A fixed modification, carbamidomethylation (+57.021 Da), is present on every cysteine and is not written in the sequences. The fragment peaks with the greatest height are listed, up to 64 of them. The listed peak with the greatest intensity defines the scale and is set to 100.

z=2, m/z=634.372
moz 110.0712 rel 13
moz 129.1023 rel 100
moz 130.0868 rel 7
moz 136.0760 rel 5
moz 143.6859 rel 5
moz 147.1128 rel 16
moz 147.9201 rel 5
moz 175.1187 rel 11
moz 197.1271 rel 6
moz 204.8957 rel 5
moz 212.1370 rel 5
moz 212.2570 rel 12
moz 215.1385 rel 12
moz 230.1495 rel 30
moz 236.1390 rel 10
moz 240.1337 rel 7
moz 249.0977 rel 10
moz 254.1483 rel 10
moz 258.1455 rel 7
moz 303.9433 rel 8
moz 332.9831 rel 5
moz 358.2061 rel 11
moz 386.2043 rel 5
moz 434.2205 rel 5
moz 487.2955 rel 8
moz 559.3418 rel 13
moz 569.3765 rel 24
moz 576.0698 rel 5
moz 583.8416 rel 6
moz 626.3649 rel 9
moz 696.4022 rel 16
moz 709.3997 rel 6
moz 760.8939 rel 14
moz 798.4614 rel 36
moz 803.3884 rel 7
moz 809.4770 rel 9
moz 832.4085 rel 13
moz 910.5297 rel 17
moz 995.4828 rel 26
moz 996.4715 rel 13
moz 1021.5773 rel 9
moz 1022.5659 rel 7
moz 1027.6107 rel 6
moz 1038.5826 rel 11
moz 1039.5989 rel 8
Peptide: TKQTIHGILEK
Estimated confidence: 0.99
Modified residues: none
Formula: C56H98N16O17
Calculated monoisotopic mass: 1266.7296 Da
Bonds covered: 7 of 10
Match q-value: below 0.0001
Source protein: Fructose-2,6-bisphosphatase TIGAR (Tigar, Q8BZA9)
Residues: 62-72
Protein's organism: Mus musculus
Observed mass: 1266.729 Da
Peaks accounted for: 129.1023: y1-H2O+ | 230.1495: b2+ | 910.5297: y8+ | 696.4022: y6+ | 147.1128: y1+ | 559.3418: y5+ | 110.0712: immonium H | 358.2061: b3+ | 1038.5826: y9+ | 809.4770: y7+ | 1021.5773: y9-NH3+ | 258.1455: y2-H2O+ | 130.0868: y1-NH3+ | 583.8416: y10++ | 709.3997: b6+ | 212.1370: b2-H2O+

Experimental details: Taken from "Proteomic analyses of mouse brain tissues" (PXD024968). In terms of species, the sample is from Mus musculus. Protease used: trypsin. The spectra come from Q Exactive HF, and fragmentation was by HCD.